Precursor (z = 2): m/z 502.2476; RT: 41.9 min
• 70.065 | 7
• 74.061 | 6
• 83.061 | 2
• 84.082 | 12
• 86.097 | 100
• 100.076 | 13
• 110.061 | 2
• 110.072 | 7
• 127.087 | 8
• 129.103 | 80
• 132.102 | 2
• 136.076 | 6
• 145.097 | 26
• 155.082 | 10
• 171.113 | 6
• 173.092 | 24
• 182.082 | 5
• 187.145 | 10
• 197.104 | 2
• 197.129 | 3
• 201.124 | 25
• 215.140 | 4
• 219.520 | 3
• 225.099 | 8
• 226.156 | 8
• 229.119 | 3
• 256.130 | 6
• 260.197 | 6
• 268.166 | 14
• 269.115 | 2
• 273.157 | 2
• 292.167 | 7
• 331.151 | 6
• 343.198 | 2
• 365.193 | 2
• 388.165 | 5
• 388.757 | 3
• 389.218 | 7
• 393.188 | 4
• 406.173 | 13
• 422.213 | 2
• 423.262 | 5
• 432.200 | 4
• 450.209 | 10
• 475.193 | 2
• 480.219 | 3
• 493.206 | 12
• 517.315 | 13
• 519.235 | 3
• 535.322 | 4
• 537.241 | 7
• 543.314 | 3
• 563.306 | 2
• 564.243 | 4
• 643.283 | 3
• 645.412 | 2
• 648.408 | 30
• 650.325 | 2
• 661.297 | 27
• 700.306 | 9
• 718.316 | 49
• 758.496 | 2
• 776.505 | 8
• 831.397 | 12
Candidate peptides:
- ATLGPASHSY (99%)
Molecular formula: C44H66N12O15; Calculated mass: 1002.4771 Da; Share of listed intensity explained: 59%; Cleavages seen: 8 of 9; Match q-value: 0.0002; Taxon: Homo sapiens; Neutral mass: 1002.481 Da; Residues the ladder does not order: A1-T2
Assigned peaks: 182.082 y1, 269.115 y2, 406.173 y3, 493.206 y4, 564.243 y5, 661.297 y6, 331.151 y6^2, 718.316 y7, 831.397 y8, 173.092 b2, 343.198 b4, 388.165 y3-H2O, 475.193 y4-H2O, 643.283 y6-H2O, 700.306 y7-H2O, 155.082 b2-H2O, 268.166 b3-H2O, 145.097 a2, 171.113 internal-LG, 187.145 internal-TL-CO, 197.104 internal-SH-CO, 197.129 internal-TL-H2O, 215.140 internal-TL, 225.099 internal-SH, 256.130 internal-PAS, 393.188 internal-PASH, 480.219 internal-PASHS, 70.065 P immonium, 74.061 T immonium, 86.097 L/I immonium, 110.072 H immonium, 136.076 Y immonium

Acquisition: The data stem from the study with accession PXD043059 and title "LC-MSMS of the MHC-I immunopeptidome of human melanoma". Sample species: Homo sapiens. Sample details: extract: MHC class I immunoprecipitated peptides. Digestion protocol: none (no protease). Measured on orbitrap.